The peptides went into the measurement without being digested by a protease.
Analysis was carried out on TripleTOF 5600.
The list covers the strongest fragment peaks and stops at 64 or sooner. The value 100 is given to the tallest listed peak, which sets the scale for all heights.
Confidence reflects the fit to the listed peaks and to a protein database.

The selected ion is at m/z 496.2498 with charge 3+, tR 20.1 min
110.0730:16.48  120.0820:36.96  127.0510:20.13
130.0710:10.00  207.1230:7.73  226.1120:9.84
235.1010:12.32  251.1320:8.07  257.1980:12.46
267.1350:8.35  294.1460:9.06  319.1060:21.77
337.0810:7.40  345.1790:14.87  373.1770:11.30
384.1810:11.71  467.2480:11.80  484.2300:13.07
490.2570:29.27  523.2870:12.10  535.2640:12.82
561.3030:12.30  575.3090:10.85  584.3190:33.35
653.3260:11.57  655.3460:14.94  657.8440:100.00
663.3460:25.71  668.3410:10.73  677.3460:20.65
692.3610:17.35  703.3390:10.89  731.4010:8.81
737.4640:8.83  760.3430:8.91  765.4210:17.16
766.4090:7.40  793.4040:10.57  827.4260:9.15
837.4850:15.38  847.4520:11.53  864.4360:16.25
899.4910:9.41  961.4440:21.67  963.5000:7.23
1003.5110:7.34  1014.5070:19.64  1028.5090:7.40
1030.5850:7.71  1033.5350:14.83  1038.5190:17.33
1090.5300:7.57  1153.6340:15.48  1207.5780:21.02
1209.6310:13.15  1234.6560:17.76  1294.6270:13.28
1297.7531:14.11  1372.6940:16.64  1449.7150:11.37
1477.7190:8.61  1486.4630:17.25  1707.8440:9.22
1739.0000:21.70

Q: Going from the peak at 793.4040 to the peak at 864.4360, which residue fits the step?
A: Observed 71.0320, residue mass 71.0371, matched to alanine (A).

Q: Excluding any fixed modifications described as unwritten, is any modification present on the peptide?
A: No, none to report.

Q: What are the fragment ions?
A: 657.84 (y11(2+)), 120.08 (F immonium), 584.32 (y10(2+)), 677.35 (b12(2+)), 1234.66 (b11-H2O), 692.36 (y6), 1038.52 (b9), 864.44 (y8), 575.31 (y10-H2O(2+)), 668.34 (b12-H2O(2+)), 793.40 (y7), 1003.51 (y9-NH3)

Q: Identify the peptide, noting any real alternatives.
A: GDFFRATSRLTTD
Assignment confidence: very strong

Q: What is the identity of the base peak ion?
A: It is y11(2+) at m/z 657.8440: the last 11 residues (FFRATSRLTTD), charge 2+.

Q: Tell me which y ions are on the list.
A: y6, y7, y8, y10 and y11.

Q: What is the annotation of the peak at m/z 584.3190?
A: What appears at m/z 584.3190 is y10(2+), namely the last 10 residues (FRATSRLTTD), charge 2+.